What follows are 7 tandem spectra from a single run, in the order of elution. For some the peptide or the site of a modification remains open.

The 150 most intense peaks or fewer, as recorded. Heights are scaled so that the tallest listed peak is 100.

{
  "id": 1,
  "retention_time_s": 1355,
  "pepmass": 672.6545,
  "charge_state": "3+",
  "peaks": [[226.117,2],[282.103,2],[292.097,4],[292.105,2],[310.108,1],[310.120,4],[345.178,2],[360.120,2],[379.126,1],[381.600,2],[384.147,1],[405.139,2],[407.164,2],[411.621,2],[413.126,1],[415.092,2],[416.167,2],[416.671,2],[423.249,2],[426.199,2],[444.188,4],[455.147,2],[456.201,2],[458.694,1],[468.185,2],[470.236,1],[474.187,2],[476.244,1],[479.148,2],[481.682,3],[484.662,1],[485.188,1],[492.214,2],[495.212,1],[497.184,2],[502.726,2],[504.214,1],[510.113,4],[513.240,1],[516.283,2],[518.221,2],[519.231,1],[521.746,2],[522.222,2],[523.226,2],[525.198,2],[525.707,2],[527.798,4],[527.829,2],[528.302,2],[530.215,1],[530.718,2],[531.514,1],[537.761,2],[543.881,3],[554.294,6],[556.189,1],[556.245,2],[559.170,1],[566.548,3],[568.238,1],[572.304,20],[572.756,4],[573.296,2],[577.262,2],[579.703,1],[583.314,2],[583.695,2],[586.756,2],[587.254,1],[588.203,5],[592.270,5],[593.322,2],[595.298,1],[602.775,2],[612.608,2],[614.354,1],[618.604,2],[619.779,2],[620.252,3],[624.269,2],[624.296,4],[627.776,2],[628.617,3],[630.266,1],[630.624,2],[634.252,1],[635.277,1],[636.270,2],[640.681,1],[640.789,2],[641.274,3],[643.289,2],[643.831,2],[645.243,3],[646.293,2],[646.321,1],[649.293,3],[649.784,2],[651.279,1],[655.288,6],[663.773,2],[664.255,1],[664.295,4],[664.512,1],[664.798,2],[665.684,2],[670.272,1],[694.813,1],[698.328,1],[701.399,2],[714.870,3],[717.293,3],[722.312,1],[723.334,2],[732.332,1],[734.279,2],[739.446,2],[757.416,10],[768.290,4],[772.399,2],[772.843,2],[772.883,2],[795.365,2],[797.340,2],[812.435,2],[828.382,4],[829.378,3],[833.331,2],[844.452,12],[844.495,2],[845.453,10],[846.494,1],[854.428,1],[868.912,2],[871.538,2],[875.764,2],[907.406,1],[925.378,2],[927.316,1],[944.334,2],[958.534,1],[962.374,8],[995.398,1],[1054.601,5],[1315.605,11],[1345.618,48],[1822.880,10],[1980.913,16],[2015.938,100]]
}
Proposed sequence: GHDYDKDMPISGKPGVGDK [fairly high, 90%]
Modifications: none
Precursor neutral mass: 2014.942 Da
Fragment ions:
292.11  b3-H2O
310.12  b3
407.16  b7-H2O++
416.17  b7++
426.20  internal-PGVGD
481.68  b8++
522.22  internal-DYDK
527.80  y11++
528.30  y11++ iso1
530.22  b9++
530.72  b9++ iso1
554.29  y6-H2O
572.30  y6
586.76  b10++
587.25  b10++ iso1
588.20  b5
593.32  y12++
630.27  b11++
649.78  b12-H2O++
714.87  y14++
757.42  y8
772.40  y15++
844.45  y9
845.45  y9 iso1
868.91  b17-H2O++
962.37  b8
1054.60  y11
2015.94  precursor

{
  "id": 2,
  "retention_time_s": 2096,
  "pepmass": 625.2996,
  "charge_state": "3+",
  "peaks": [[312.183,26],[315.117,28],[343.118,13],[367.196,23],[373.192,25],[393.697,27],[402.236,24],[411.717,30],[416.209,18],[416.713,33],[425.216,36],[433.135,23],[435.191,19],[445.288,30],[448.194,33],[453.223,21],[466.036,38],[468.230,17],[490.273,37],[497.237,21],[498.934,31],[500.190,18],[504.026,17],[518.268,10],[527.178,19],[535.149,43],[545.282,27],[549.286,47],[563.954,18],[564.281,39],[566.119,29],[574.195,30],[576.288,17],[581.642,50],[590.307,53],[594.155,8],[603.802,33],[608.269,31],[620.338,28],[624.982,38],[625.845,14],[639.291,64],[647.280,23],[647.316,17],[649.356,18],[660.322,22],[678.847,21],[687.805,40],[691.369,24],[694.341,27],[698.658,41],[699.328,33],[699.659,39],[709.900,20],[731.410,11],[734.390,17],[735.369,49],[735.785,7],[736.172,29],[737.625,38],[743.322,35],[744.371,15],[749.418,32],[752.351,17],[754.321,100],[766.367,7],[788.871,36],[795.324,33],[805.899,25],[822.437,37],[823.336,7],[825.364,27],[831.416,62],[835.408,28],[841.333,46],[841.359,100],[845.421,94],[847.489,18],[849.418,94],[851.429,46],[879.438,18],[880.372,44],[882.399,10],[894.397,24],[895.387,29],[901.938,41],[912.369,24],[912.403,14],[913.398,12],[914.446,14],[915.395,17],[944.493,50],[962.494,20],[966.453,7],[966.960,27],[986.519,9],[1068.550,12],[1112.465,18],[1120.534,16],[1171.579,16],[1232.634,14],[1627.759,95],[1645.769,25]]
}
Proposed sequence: EGLVHAGANLASDGEMFR [fairly high, 90%]
Modifications: none
Precursor neutral mass: 1872.877 Da
Fragment ions:
416.21  b9-H2O++
425.22  b9++
433.14  internal-DGEM
453.22  y3
518.27  b5-H2O
639.29  y5
735.37  b8
754.32  y6
823.34  y7-H2O
831.42  b9-H2O
835.41  y16-H2O++
841.36  y7
849.42  b9
912.40  y8
913.40  y8 iso1
944.49  b10-H2O
962.49  b10

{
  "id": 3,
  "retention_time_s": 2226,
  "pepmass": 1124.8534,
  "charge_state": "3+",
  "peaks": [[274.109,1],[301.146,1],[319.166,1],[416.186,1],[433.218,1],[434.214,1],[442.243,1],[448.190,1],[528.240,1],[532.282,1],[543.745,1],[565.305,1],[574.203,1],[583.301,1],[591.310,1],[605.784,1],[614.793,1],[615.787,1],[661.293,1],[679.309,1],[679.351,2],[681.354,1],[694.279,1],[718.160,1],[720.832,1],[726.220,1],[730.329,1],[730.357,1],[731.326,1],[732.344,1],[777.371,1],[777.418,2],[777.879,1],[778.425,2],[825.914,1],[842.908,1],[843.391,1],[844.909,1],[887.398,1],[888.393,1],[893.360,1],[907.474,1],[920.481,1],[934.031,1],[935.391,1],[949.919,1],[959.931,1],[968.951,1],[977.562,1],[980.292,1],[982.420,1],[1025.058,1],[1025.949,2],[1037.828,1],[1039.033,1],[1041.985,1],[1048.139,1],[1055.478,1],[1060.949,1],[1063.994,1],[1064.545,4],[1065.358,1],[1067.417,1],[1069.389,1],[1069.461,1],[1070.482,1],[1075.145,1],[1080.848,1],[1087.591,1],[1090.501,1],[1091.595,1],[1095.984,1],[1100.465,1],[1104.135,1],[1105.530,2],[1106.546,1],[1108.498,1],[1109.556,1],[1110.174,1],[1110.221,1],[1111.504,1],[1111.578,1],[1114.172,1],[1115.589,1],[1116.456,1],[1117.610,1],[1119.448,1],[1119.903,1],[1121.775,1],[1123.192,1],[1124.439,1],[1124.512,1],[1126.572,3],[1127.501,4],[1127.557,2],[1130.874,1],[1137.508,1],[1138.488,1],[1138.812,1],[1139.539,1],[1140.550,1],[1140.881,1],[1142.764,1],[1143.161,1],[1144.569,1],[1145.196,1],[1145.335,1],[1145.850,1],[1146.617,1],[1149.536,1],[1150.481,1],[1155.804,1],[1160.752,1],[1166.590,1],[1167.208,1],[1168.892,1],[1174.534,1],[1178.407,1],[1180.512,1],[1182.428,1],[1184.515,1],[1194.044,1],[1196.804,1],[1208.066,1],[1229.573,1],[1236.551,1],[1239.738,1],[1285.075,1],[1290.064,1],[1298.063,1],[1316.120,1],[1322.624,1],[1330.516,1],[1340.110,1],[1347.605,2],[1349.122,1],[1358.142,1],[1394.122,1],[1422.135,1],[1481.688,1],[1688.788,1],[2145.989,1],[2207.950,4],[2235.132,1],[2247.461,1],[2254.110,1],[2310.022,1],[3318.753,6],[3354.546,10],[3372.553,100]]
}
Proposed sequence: GREVC[+57.0215]GAPTTGAAPDIMSYDSATGTQVFVNSGR [low, 60%]; or other [low, 40%]
Precursor neutral mass: 3371.538 Da
Fragment ions:
416.19  y4-NH3
433.22  y4
442.24  b4
532.28  y5
583.30  y11++
605.78  b13-H2O++
614.79  b13++
679.35  y6
720.83  b15++
730.33  b7
777.37  b16++
777.88  b16++ iso1
1063.99  y20-H2O++
1064.55  y10
1069.46  b11-NH3
1298.06  b26++
1347.61  b27++
1349.12  y27-NH3++
1688.79  y16
2207.95  b22
3372.55  precursor

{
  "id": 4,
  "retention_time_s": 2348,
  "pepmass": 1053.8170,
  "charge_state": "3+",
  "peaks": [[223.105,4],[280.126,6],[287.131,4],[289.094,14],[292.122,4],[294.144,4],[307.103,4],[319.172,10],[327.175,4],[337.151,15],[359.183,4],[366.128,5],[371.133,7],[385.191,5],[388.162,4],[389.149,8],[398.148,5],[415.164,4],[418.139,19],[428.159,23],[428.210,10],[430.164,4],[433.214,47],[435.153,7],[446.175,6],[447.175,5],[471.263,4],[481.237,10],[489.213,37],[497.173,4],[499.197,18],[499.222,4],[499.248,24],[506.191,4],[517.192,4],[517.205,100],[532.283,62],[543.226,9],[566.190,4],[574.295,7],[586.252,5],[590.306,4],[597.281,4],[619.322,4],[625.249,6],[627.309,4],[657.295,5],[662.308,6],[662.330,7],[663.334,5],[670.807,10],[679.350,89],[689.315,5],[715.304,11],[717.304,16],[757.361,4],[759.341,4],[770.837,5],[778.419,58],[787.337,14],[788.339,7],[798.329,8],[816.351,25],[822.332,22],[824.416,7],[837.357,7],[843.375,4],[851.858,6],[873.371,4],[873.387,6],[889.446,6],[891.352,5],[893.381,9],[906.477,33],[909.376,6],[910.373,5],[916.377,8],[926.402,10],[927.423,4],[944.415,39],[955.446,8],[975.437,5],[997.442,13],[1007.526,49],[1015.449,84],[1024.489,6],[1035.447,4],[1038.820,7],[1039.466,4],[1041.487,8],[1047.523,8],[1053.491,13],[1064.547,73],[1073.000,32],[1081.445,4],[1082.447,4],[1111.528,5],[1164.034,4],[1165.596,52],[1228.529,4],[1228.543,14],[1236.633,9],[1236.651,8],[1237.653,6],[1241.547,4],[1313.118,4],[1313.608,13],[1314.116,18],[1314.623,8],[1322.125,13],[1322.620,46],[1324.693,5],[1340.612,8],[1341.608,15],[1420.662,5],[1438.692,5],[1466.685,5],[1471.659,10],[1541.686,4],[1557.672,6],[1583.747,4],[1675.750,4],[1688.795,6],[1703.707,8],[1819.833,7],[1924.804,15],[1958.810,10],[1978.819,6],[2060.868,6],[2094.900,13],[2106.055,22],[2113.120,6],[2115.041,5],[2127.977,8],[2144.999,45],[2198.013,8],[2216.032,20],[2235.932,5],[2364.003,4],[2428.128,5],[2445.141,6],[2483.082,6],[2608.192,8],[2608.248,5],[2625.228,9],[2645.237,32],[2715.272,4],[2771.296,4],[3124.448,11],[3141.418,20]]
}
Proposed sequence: EVC[+57.0215]GAPTTGAAPDIMSYDSATGTQVFVNSGR [high, 99%]
Modifications: carbamidomethylation on C3
Precursor neutral mass: 3158.429 Da
Fragment ions:
289.09  internal-C[+57.0215]GA
319.17  y3
366.13  internal-SYD
371.13  b3-H2O
388.16  internal-VC[+57.0215]GA
389.15  b3
428.16  b4-H2O
433.21  y4
446.18  b4
489.21  a5
497.17  internal-MSYD
499.20  b5-H2O
499.25  internal-PTTGAA
517.21  b5
532.28  y5
574.30  y11-H2O++
662.33  y13++
679.35  y6
715.30  b7
778.42  y7
816.35  b8
873.39  b9
889.45  y8-NH3
906.48  y8
926.40  b10-H2O
944.42  b10
997.44  b11-H2O
1007.53  y9
1015.45  b11
1047.52  y10-NH3
1064.55  y10
1073.00  y20++
1164.03  y23-NH3++
1165.60  y11
1236.63  y12
1313.12  y26-H2O++
1313.61  y26-NH3++
1314.12  y26-NH3++ iso1
1314.62  y26-NH3++ iso2
1322.13  y26++
1322.62  b14-H2O
1340.61  b14
1420.66  y14-H2O
1438.69  y14
1471.66  b15
1583.75  y15-H2O
1688.80  y16
1819.83  y17
2127.98  y20-NH3
2145.00  y20
2198.01  y21-H2O
2216.03  y21
2235.93  b23-H2O
2364.00  b24-H2O
2428.13  y24-NH3
2445.14  y24
2625.23  y26-H2O
2771.30  y28

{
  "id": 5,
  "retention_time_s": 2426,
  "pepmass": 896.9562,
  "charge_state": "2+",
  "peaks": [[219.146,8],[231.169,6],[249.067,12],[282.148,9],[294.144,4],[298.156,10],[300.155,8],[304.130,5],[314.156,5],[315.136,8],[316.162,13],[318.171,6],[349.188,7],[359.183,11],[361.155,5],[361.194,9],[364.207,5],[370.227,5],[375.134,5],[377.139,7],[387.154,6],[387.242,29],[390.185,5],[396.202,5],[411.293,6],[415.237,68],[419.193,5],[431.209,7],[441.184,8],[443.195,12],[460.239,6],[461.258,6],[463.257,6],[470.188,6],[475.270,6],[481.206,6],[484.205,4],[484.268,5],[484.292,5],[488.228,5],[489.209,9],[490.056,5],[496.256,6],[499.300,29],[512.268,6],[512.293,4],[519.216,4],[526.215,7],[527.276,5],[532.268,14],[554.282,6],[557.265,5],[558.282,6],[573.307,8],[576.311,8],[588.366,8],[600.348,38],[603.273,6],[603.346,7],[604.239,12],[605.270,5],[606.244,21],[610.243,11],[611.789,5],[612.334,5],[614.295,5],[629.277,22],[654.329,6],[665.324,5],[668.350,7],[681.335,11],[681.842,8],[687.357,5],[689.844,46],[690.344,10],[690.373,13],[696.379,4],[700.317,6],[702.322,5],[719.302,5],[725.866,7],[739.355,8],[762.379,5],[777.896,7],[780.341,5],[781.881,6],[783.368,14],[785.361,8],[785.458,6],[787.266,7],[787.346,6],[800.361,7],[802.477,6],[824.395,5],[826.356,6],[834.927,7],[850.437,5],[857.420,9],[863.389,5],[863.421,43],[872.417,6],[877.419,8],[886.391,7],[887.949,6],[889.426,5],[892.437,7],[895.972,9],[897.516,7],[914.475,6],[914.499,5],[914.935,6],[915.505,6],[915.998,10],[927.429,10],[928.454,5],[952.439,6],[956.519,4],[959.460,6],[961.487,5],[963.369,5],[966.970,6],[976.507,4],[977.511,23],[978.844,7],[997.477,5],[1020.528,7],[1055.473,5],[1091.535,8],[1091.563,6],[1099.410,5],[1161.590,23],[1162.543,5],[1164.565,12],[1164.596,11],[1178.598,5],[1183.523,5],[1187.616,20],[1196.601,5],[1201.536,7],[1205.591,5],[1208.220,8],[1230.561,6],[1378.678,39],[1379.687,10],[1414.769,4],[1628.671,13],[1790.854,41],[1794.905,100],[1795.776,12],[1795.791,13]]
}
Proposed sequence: APFVPSSFC[+57.0215]SLTPQVR [fairly high, 90%]
Modifications: carbamidomethylation on C9
Precursor neutral mass: 1791.898 Da
Fragment ions:
298.16  b3-H2O
316.16  b3
361.16  internal-C[+57.0215]SL
387.24  a4
415.24  b4
419.19  internal-PSSF
484.29  a5
499.30  y4
512.29  b5
554.28  y9++
600.35  y5
681.34  y12-NH3++
681.84  y12-NH3++ iso1
689.84  y12++
690.34  y12++ iso1
887.95  precursor-H2O++
1378.68  y12
1379.69  y12 iso1

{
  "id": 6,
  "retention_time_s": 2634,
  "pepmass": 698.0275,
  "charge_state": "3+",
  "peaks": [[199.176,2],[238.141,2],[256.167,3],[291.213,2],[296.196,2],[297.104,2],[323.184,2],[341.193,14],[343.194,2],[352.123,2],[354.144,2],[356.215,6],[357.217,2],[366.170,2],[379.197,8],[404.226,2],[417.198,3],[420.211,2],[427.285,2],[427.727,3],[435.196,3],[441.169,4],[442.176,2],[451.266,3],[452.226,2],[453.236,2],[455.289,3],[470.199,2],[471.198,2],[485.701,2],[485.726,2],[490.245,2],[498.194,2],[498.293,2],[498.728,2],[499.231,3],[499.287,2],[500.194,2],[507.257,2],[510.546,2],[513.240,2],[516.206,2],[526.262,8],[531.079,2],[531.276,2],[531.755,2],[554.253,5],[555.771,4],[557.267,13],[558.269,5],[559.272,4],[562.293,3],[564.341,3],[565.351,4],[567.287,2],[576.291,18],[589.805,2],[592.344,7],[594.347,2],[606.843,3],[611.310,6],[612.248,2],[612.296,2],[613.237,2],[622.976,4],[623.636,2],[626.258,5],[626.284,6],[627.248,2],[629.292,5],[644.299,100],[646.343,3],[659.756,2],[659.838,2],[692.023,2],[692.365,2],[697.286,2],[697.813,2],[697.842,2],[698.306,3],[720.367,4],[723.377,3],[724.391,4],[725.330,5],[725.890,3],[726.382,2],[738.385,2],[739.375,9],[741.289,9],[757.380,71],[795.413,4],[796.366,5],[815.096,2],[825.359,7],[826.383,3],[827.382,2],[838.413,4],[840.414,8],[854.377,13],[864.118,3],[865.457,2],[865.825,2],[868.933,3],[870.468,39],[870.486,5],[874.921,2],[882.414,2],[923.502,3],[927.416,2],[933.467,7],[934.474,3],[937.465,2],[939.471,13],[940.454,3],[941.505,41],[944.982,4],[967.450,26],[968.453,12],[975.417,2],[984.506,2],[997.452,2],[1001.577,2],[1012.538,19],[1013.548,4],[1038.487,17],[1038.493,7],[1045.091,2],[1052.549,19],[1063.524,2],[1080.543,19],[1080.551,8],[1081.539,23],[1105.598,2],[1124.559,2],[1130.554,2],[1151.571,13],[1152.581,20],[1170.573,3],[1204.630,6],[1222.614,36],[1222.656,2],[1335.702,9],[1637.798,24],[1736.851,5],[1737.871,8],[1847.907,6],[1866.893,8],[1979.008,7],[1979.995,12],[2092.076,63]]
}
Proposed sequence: LLEVHMDELAALLSSEHGK [high, 99%]
Modifications: none
Precursor neutral mass: 2091.061 Da
Fragment ions:
199.18  a2
256.17  internal-LAA
323.18  y3-H2O
341.19  y3
356.22  b3
357.22  b3 iso1
379.20  y7++
417.20  internal-LSSE
452.23  y4-H2O
455.29  b4
557.27  y5
558.27  y5 iso1
567.29  b10-H2O++
576.29  b10++
592.34  b5
626.28  y6-H2O
644.30  y6
692.02  precursor-H2O+++
723.38  b6
739.38  y7-H2O
757.38  y7
838.41  b7
868.93  y16++
870.47  y8
923.50  y9-H2O
933.47  y17++
941.51  y9
944.98  b17++
967.45  b8
968.45  b8 iso1
1012.54  y10
1013.55  y10 iso1
1052.55  a9
1080.54  b9
1081.54  b9 iso1
1151.57  b10
1222.61  b11
1335.70  b12
1637.80  y15
1736.85  y16
1847.91  y17-H2O
1979.01  y18
1980.00  y18 iso1
2092.08  precursor

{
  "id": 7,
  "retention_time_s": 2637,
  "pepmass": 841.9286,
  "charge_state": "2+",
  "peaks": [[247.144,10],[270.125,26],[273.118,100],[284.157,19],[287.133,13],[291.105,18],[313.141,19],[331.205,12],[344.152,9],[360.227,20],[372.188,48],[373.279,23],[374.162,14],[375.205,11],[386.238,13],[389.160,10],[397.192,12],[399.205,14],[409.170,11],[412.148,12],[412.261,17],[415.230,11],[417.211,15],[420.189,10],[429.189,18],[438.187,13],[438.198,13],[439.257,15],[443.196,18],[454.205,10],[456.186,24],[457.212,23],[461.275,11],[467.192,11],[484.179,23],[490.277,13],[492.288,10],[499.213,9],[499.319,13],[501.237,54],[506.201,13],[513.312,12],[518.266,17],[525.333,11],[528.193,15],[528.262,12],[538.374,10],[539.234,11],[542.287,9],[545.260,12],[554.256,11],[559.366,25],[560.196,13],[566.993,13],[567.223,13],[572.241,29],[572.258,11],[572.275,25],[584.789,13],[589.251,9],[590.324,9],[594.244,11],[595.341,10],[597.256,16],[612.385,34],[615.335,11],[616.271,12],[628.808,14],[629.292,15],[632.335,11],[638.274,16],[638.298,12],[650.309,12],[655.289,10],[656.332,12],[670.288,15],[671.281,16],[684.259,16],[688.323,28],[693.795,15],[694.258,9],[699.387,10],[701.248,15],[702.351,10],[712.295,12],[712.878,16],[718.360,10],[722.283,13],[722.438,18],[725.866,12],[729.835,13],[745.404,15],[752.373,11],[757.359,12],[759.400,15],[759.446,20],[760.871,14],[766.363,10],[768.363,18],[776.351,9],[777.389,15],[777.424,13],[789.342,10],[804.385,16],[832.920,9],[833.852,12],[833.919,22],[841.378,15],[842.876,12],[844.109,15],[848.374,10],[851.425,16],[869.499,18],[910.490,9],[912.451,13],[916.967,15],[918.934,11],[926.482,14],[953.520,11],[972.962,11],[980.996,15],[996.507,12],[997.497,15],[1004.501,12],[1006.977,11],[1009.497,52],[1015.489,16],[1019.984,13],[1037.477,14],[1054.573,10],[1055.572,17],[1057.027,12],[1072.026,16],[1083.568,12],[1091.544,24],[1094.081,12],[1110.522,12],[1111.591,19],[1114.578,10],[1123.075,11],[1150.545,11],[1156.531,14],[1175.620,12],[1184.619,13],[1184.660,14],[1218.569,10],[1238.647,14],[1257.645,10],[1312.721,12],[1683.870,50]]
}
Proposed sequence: SGQVEAGAGFGYWLLK [high, 99%]
Modifications: none
Precursor neutral mass: 1681.843 Da
Fragment ions:
273.12  b3
372.19  b4
373.28  y3
501.24  b5
554.26  b6-H2O
559.37  y4
572.28  b6
629.29  b7
656.33  y12++
722.44  y5
757.36  b9
832.92  precursor-H2O++
1054.57  y9
1111.59  y10

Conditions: The sample originates from Caulobacter vibrioides NA1000. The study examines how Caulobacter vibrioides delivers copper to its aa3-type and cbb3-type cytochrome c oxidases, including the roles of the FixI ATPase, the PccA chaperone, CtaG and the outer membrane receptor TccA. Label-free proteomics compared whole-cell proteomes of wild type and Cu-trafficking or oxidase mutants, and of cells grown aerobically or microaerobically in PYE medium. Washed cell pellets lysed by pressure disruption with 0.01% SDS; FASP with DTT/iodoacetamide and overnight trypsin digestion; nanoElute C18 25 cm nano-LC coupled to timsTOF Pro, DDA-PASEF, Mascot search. Sample details: strain: NA1000; material: whole cells. The enzyme used for digestion was trypsin. Note that the instrument was timsTOF Pro.